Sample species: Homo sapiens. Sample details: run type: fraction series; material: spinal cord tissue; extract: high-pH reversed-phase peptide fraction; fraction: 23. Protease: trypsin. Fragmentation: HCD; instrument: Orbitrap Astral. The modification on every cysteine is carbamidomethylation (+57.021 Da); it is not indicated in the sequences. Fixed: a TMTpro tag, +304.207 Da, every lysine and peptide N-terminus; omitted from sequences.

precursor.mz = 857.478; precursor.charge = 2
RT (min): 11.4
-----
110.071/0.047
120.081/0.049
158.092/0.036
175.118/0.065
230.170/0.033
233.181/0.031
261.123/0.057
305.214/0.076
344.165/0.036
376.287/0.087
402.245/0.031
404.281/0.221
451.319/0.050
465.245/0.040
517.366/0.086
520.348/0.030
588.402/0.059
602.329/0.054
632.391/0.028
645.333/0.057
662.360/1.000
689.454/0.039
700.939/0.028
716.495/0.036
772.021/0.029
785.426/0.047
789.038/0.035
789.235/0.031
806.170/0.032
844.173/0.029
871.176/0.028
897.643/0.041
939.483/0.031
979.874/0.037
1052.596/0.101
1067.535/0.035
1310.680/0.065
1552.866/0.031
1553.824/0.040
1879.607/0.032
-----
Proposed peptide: VLATTFDPYLGGR 99%
Molecular formula: C73[13C]7H125N17[15N]2O22 | Theoretical neutral mass: 1712.9422 Da | Bonds covered: 7 of 12 | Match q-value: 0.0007
Marked peaks:
662.360: y6
404.281: b1
1052.596: b7
376.287: a1
517.366: b2
305.214: cleaved tag
175.118: y1
1310.680: y12
588.402: b3
645.333: y6-NH3
261.123: PY internal
120.081: imm(F)
689.454: b4
158.092: y1-NH3
402.245: y4